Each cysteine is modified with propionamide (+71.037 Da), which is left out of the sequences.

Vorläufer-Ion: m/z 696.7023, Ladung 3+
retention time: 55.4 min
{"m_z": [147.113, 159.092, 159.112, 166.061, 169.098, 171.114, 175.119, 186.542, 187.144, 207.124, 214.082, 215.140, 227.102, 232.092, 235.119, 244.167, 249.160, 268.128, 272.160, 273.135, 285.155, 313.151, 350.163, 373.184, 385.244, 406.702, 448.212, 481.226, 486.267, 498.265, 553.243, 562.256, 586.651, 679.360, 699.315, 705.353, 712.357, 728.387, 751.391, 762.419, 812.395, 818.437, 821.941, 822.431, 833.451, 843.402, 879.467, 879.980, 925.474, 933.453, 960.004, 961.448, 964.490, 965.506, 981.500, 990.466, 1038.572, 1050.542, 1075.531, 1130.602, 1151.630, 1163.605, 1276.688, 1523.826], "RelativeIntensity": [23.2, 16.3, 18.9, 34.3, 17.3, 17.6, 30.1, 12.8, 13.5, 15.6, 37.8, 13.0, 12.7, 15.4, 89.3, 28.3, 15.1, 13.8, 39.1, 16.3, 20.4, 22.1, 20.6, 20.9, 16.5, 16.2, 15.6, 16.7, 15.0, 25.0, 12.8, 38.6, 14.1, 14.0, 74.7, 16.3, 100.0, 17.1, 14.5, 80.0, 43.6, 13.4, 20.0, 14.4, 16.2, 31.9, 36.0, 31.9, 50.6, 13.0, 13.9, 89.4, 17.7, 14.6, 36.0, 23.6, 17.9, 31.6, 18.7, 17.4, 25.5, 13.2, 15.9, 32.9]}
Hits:
  GSSVPHPFQLILLHNSEGR, probability 0.99
Modified residues: none | Formula: C93H146N28O27 | Intensity explained: 41% | Protein match: Rho guanine nucleotide exchange factor 16 (ARHGEF16, A0AAF6DLE6) | Position in protein: 574-592 | Organism: Bos taurus | Precursor neutral mass: 2087.085 Da | Order not shown by the fragments: G1-S3, P5-H6, P7-Q9, S16-G18
Peaks accounted for: 175.119 [y1]; 448.212 [y4]; 562.256 [y5]; 699.315 [y6]; 350.163 [y6^2]; 812.395 [y7]; 406.702 [y7^2]; 925.474 [y8]; 1038.572 [y9]; 1151.630 [y10]; 1523.826 [y13]; 762.419 [y13^2]; 879.467 [y15^2]; 232.092 [b3]; 1050.542 [b10]; 1163.605 [b11]; 1276.688 [b12]; 821.941 [y14-H2O^2]; 822.431 [y14-NH3^2]; 214.082 [b3-H2O]; 313.151 [b4-H2O]; 373.184 [internal PFQ]; 486.267 [internal PFQL]

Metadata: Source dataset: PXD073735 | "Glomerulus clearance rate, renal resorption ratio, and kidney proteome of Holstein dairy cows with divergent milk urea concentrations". organism=Bos taurus. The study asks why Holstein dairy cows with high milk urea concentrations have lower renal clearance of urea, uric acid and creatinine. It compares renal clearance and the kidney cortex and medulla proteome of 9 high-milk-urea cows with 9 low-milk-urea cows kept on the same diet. Sample details: strain: German Holstein; material: kidney cortex and medulla; medium: total mixed ration, 15% crude protein. Proteins were subjected to digestion with trypsin. Data acquired on Q Exactive HF.